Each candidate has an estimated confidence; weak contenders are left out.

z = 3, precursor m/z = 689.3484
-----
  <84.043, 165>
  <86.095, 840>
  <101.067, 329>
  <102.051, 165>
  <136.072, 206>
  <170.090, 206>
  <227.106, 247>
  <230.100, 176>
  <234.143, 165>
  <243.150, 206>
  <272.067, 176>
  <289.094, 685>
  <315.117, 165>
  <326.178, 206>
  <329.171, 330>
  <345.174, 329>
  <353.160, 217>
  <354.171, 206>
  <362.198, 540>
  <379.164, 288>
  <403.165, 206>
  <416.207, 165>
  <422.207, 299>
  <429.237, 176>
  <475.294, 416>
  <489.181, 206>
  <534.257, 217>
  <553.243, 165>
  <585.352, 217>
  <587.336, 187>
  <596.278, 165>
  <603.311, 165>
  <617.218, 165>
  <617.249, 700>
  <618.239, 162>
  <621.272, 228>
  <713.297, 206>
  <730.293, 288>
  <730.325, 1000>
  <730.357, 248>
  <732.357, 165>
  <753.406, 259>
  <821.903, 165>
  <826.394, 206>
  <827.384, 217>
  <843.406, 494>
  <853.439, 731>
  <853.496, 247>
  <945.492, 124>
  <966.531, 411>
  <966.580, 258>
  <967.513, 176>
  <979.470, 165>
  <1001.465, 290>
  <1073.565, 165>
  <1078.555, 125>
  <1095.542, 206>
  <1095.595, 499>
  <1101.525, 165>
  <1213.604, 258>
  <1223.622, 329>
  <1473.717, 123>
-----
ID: LEC(cam)QQALSHWLSNQVPR
Posterior probability: 90%
Elemental formula: C89H140N28O27S
Monoisotopic mass: 2065.0163 Da
Precursor error: +3.4 ppm
Share of listed intensity explained: 20%
Bonds covered: 4 of 16
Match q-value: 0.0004
From protein: Rho GTPase-activating protein 23 (ARHGAP23, Q9P227)
Residues whose order the peaks leave open: L1-C3, Q4-A6, S8-H9, W10-R17
Fragment ions:
1223.622  y10+
403.165  b3+
730.325  b6+
843.406  b7+
534.257  b9++
603.311  y10-H2O++
713.297  b6-NH3+
86.095  imm L/I

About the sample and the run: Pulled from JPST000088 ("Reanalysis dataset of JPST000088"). The sample was sourced from Homo sapiens. Digested with trypsin. Instrument for these spectra: TripleTOF 5600.